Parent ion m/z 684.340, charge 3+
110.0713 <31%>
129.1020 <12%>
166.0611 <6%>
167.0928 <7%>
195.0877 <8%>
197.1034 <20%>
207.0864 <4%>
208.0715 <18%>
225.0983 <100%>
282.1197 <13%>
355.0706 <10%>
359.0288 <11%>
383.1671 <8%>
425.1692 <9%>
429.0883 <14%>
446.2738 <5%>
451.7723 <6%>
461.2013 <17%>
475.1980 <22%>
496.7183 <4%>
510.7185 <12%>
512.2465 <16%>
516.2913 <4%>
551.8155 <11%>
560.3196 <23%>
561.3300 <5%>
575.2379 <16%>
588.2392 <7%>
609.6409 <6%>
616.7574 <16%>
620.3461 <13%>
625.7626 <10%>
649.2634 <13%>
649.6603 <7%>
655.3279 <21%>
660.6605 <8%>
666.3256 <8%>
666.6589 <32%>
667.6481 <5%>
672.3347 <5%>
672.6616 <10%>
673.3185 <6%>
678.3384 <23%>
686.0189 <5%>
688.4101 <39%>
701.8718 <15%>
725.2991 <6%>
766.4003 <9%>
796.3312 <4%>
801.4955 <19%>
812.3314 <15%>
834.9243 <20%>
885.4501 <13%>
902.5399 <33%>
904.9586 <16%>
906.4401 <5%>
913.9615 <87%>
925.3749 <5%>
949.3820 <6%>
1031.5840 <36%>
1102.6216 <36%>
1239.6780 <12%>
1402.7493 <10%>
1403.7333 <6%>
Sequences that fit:
#1 SHGTHEYHAETIKNVRTA, 99%
Modified residues: none
Elemental formula: C87H135N29O29
Matched intensity: 76%
Cleavages seen: 14 of 17
From protein: Pyruvate kinase PKM (PKM, P14618)
Protein positions: 77-94
Protein's organism: Homo sapiens
Measured neutral mass: 2049.998 Da
Order taken from the database: V15-A18
Fragment matches:
H immonium	110.0713
internal HG-CO	167.0928
internal HG	195.0877
a2	197.1034
b2-H2O	207.0864
b2	225.0983
b3	282.1197
b4	383.1671
y4	446.2738
y8(2+)	451.7723
b8(2+)	475.1980
b9(2+)	510.7185
y9(2+)	516.2913
y10(2+)	551.8155
y5	560.3196
b10(2+)	575.2379
y16(3+)	609.6409
b11-H2O(2+)	616.7574
y11(2+)	620.3461
b11(2+)	625.7626
b6	649.2634
y17(3+)	655.3279
precursor-H2O(3+)	678.3384
y6	688.4101
y12(2+)	701.8718
y13(2+)	766.4003
y7	801.4955
b7	812.3314
y14(2+)	834.9243
y15(2+)	885.4501
y8	902.5399
y16-H2O(2+)	904.9586
y16(2+)	913.9615
b8	949.3820
y9	1031.5840
y10	1102.6216
y11	1239.6780
y12	1402.7493

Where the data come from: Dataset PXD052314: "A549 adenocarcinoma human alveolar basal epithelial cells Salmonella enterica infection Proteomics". The study's record names Escherichia coli and Homo sapiens. Experimental condition: strain: A549; material: cells. Protease digestion: not performed. The instrument was Orbitrap Exploris 480, and the fragmentation method was HCD.